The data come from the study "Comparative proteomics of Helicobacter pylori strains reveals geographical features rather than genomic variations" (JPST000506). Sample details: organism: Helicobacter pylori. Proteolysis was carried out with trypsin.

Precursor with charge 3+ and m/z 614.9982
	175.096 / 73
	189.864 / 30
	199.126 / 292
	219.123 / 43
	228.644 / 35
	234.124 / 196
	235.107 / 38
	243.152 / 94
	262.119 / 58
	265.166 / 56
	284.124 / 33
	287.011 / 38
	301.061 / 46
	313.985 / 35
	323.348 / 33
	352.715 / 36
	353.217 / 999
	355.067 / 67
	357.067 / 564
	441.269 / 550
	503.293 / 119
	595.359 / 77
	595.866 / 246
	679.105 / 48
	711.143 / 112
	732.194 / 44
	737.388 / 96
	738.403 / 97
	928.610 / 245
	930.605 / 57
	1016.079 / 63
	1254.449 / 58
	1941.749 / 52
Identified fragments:
503.293: y4
737.388: y6 +AY
235.107: b2 +YA
Peptide call: YAISVMNTLLAYLNTR
P(correct): 60%